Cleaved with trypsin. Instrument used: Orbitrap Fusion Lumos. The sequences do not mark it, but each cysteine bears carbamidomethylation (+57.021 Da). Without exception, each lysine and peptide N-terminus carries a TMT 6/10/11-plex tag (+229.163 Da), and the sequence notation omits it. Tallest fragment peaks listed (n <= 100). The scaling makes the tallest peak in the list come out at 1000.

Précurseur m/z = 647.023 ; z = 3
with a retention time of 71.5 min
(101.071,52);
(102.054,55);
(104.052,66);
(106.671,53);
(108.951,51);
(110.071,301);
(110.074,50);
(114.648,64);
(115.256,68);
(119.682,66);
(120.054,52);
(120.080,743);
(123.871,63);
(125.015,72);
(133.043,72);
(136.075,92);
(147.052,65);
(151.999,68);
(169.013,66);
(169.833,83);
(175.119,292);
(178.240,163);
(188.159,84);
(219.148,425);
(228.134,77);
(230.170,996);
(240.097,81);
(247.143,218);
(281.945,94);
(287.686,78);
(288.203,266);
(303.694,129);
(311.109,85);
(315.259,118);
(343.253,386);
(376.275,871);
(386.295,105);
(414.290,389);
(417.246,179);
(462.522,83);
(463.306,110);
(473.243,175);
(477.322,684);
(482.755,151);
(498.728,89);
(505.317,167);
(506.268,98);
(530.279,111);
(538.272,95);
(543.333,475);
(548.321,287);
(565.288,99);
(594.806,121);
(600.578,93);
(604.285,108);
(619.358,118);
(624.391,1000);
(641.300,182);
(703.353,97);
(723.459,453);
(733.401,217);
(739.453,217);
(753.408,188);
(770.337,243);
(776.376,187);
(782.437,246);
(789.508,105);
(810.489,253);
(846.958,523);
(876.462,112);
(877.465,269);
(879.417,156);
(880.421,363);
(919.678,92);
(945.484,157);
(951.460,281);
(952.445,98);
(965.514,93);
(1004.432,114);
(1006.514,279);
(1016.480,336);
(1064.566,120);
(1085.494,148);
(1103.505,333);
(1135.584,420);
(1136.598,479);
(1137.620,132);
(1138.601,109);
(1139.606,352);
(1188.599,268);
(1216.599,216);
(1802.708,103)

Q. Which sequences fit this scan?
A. ALEPVAPSPDNAGDK - 98%

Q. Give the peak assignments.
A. [(102.054, "imm E"), (230.170, "whole tag"), (376.275, "y1"), (386.295, "a2"), (414.290, "b2"), (473.243, "y7++"), (543.333, "b3"), (548.321, "y3"), (565.288, "y9++"), (619.358, "y4"), (733.401, "y5"), (739.453, "b5"), (810.489, "b6"), (945.484, "y7")]

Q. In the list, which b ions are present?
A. b2, b3, b5 and b6.

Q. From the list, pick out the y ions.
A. y1, y3, y4, y5, y7 and y9.